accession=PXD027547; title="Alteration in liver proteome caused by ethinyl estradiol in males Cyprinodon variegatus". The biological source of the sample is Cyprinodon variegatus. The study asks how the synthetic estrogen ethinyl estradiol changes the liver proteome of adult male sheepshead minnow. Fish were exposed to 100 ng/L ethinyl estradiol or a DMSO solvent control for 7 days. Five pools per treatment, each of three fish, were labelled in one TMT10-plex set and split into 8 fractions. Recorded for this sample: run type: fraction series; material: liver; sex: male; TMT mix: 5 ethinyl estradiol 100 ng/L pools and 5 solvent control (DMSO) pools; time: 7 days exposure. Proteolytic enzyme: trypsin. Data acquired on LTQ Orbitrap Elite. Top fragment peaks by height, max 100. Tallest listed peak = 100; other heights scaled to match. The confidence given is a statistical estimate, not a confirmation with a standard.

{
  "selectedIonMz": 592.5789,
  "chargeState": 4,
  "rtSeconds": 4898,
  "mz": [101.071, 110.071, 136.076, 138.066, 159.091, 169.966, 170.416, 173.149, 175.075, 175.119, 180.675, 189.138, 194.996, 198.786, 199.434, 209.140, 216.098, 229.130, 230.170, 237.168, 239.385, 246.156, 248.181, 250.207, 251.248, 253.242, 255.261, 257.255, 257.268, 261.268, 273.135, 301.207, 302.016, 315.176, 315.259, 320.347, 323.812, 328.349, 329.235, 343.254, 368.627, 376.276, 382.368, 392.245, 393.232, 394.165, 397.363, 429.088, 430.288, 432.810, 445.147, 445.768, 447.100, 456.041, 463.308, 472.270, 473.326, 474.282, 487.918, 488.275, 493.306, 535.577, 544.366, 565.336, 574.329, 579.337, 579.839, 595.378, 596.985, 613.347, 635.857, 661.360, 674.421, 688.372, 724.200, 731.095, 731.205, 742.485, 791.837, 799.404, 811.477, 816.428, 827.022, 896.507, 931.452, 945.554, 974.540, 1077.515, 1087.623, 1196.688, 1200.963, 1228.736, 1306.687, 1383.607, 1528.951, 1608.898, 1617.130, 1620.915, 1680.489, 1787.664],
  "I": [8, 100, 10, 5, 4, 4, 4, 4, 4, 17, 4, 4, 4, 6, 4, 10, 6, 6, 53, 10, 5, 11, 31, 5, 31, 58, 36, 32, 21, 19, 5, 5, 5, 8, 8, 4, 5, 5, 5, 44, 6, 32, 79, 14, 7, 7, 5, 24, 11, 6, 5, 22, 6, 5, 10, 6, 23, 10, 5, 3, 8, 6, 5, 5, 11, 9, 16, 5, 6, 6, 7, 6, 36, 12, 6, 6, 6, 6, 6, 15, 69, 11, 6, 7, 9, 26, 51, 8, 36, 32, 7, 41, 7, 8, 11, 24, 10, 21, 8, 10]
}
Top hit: [+229.1629]-IPPHHYIHVLDQNTNIAR
Est. probability: 0.99
Other contenders: none
Chemical formula: C104[13C]4H168N31[15N]O28 | Precursor mass error: +2.3 ppm | Bond coverage: 11 of 17 | Measured neutral mass: 2366.286 Da | Residues whose order the peaks leave open: P2-H4, H8-L10, T14-I16
Identified fragments:
H immonium	110.07
b5	811.48
intact tag	230.17
b6	974.54
b1	343.25
b4	674.42
b7	1087.62
y1	175.12
y7-NH3	799.40
y6	688.37
y7	816.43
y2	246.16
y5	574.33
Y immonium	136.08
y8	931.45
a1	315.26
Q immonium	101.07
y2-NH3	229.13